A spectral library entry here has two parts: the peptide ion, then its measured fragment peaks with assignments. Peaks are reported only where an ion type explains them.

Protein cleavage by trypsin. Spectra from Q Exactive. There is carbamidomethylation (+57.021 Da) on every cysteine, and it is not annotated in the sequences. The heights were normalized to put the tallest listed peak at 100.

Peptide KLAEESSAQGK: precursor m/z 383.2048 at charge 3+
101.070=27 (immonium Q)
101.108=10 (a1)
102.056=92 (immonium E)
129.103=100 (y1-H2O)
130.087=22 (y1-NH3)
147.113=24 (y1)
159.077=9 (int(SA))
173.092=11 (int(AE-CO))
183.077=9 (int(AE-H2O))
186.124=9 (y2-H2O)
187.109=8 (y2-NH3)
200.103=14 (int(AQ))
201.087=20 (int(AE))
204.135=72 (y2)
213.124=12 (b4-NH3^2)
214.193=4 (a2)
224.176=4 (b2-H2O)
225.161=4 (b2-NH3)
241.082=9 (int(EE-H2O))
242.187=9 (b2)
259.093=7 (int(EE))
295.213=11 (b3-H2O)
296.198=5 (b3-NH3)
313.224=23 (b3)
314.182=31 (y3-H2O)
315.166=77 (y3-NH3)
330.130=6 (int(AEE))
332.195=18 (y3)
403.231=54 (y4)
414.273=7 (a4)
424.257=16 (b4-H2O)
442.268=24 (b4)
490.265=56 (y5)
543.313=6 (a5)
571.307=6 (b5)
577.298=20 (y6)
640.334=5 (b6-H2O)
ID confidence: 98%

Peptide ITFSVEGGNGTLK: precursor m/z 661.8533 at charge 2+
102.056=3 (immonium E)
120.082=100 (immonium F)
129.103=17 (y1-H2O)
130.087=6 (y1-NH3)
147.113=11 (y1)
159.113=9 (int(SV-CO))
187.109=5 (int(SV))
187.145=40 (a2)
197.129=25 (b2-H2O)
201.123=3 (int(VE-CO))
207.113=7 (int(FS-CO))
215.140=30 (b2)
217.099=6 (int(FS-H2O))
221.129=25 (int(TF-CO))
229.119=6 (int(VE))
231.114=3 (int(TF-H2O))
235.108=9 (int(FS))
249.124=9 (int(TF))
260.198=8 (y2)
318.146=21 (int(TFS-H2O))
336.156=5 (int(TFS))
344.198=8 (b3-H2O)
361.246=5 (y3)
400.255=3 (y4-H2O)
418.268=11 (y4)
431.231=6 (b4-H2O)
532.311=7 (y5)
589.336=10 (y6)
628.341=3 (y7-H2O)
629.331=3 (y7-NH3)
646.355=48 (y7)
757.387=18 (y8-H2O)
775.396=48 (y8)
874.465=23 (y9)
943.485=4 (y10-H2O)
961.496=42 (y10)
1090.548=3 (y11-H2O)
1108.565=21 (y11)
ID confidence: 99%

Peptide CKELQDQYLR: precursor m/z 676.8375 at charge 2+
101.071=8 (immonium Q)
112.087=5 (immonium R-NH3)
133.043=27 (a1)
136.076=19 (immonium Y)
158.092=7 (y1-NH3)
175.120=51 (y1)
242.151=3 (int(LQ))
244.092=9 (int(QD))
264.136=3 (int(QY-CO))
271.123=23 (b2-H2O)
271.177=3 (y2-NH3)
272.106=26 (b2-NH3)
288.204=8 (y2)
289.134=24 (b2)
292.130=3 (int(QY))
400.164=7 (b3-H2O)
401.149=6 (b3-NH3)
407.157=4 (int(DQY))
418.177=29 (b3)
434.240=3 (y3-NH3)
451.267=6 (y3)
514.235=2 (b4-NH3)
579.328=58 (y4)
694.354=26 (y5)
805.391=7 (y6-NH3)
822.414=56 (y6)
935.496=81 (y7)
1046.527=9 (y8-H2O)
1047.517=14 (y8-NH3)
1064.544=100 (y8)
1192.630=11 (y9)
ID confidence: 99%